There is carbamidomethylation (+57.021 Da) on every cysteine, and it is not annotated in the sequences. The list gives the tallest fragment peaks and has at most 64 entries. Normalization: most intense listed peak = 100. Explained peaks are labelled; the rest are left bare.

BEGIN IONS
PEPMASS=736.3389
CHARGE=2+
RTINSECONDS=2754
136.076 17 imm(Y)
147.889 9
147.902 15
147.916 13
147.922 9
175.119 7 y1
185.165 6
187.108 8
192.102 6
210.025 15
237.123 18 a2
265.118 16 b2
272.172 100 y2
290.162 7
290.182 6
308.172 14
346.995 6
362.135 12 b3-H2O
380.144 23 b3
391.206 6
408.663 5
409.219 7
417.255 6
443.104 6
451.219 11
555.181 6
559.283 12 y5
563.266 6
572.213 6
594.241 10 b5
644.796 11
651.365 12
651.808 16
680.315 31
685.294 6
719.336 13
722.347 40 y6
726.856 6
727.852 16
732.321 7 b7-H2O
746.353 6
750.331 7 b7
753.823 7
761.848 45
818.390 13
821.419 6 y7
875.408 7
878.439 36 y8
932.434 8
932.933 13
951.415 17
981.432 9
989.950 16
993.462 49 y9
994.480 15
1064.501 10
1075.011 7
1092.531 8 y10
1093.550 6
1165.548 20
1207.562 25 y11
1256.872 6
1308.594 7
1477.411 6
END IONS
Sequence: YTDVDGVYTADPR
Match probability: 0.99
Alternative assignments: none found
Modified residues: none
Theoretical neutral mass: 1470.6627 Da
Precursor error: +0.4 ppm
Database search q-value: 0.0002
Organism: Dehalococcoides mccartyi
Measured neutral mass: 1470.663 Da

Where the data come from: The sample was taken from Dehalococcoides mccartyi CBDB1. The study examines how the proteome and the lysine acetylome of the organohalide-respiring bacterium Dehalococcoides mccartyi strain CBDB1 change across growth phases when it grows on 1,2,3-trichlorobenzene. Triplicate cultures were harvested in exponential and stationary phase. A second experiment also covered the inoculum and a control culture without electron acceptor, alongside transcript quantification of reductive dehalogenase genes. Recorded for this sample: strain: CBDB1; material: cells; medium: carbonate-buffered synthetic medium with acetate, hydrogen and 1,2,3-trichlorobenzene. Peptides were produced with trypsin as the protease.